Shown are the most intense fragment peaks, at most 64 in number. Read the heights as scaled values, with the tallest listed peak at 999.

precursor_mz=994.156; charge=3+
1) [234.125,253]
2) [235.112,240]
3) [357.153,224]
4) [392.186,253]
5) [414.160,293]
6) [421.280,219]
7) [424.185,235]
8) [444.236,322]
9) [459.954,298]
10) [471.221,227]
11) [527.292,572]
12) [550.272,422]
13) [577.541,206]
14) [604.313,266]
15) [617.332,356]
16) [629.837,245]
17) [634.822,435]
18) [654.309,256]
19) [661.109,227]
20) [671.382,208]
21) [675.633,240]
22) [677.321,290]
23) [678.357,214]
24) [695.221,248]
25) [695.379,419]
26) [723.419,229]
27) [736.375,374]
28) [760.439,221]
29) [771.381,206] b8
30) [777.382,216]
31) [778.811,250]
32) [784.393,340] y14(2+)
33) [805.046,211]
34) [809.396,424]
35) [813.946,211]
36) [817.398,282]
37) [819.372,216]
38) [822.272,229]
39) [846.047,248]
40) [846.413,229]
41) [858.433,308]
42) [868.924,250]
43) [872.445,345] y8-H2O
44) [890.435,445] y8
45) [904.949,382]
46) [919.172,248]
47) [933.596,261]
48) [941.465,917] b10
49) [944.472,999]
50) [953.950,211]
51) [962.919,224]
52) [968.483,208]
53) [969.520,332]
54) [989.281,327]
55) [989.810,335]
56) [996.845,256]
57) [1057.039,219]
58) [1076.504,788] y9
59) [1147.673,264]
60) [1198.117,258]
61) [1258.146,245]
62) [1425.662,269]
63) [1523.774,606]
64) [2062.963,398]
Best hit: SPLDGAMVVAASSVQGFSTVWQGLEC[+71.0371]AAK (tentative)
Measured neutral mass: 2979.446 Da

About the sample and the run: The sample comes from Homo sapiens. Sample details: material: cerebral cortex; clinical group: Alzheimer disease; extract: sarkosyl-insoluble fraction. Digestion of the proteins employed trypsin. MS used: timsTOF Pro.